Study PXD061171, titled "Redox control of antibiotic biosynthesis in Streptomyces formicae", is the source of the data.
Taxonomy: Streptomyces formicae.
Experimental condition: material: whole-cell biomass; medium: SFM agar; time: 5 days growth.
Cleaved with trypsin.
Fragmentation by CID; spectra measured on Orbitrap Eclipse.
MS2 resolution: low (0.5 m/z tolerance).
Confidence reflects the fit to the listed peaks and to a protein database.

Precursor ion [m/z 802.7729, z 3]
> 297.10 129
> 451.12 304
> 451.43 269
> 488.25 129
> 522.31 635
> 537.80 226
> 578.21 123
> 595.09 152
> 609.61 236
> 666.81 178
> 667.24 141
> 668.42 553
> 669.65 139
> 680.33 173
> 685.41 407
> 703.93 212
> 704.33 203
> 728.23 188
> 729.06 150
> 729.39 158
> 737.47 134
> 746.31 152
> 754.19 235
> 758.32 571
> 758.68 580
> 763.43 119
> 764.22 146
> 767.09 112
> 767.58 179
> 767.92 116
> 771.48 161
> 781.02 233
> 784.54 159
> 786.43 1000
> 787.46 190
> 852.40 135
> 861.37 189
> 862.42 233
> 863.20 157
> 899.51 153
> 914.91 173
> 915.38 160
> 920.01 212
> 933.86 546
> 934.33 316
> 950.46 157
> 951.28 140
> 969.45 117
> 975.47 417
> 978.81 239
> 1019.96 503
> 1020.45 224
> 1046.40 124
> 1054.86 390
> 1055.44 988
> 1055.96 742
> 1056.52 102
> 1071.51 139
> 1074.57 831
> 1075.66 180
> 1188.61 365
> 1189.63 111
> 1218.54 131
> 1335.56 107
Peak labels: 451.12: y1, 522.31: y2, 685.41: y3, 786.43: y4, 899.51: y5, 1071.51: y7, 1218.54: y8, 666.81: y9^2, 763.43: b4, 862.42: b5, 975.47: b6, 1074.57: b7, 1188.61: b8, 595.09: b8^2, 1335.56: b9, 668.42: b9^2, 861.37: b13^2, 978.81: b15^2, 852.40: b13-H2O^2, 933.86: b14-H2O^2, 969.45: b15-H2O^2, 787.46: y4 M+1, 1075.66: b7 M+1, 1189.63: b8 M+1
Candidates:
* (tmtpro)-DLDDVLVNFDGITYAK(tmtpro): very strong
Formula: C97[13C]14H174N20[15N]4O34; Mass error: -0.3 ppm; Explained intensity: 44%; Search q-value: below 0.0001; Residues the ladder does not order: D1-D4, D10-G11